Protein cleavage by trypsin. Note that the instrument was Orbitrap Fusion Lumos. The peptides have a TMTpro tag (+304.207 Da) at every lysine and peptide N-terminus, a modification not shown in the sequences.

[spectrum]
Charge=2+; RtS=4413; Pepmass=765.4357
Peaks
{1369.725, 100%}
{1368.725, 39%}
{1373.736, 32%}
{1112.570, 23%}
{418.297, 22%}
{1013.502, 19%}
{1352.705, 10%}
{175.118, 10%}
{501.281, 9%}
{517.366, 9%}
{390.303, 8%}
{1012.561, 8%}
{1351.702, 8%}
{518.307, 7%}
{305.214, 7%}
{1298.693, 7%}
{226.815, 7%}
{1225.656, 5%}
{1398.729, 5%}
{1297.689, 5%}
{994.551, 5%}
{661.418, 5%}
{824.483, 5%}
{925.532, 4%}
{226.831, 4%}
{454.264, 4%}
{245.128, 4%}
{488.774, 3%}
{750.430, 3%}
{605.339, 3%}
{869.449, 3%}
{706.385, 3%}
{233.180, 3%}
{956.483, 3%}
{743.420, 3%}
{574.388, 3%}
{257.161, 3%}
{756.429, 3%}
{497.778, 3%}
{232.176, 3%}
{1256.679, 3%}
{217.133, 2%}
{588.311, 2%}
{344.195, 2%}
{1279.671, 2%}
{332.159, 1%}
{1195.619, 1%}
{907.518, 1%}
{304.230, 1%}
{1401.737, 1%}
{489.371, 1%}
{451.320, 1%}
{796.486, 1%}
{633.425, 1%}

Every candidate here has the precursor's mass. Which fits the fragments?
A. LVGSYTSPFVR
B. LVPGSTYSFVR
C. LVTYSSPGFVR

Result: A, LVGSYTSPFVR. Looking at matched b and y ions, we get 16 for A, 6 for B and 6 for C.

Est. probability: 0.99
Peaks accounted for: 175.12 (y1), 257.16 (y2-NH3), 305.21 (tag ion), 332.16 (int. SPF), 344.20 (int. PFV), 390.30 (a1), 418.30 (b1), 489.37 (a2), 501.28 (y4-NH3), 517.37 (b2), 518.31 (y4), 574.39 (b3), 588.31 (y5-NH3), 605.34 (y5), 633.43 (a4), 661.42 (b4), 706.39 (y6), 756.43 (precursor-H2O^2), 796.49 (a5), 824.48 (b5), 869.45 (y7), 907.52 (b6-H2O), 925.53 (b6), 956.48 (y8), 994.55 (b7-H2O), 1012.56 (b7), 1013.50 (y9), 1112.57 (y10), 1256.68 (b9)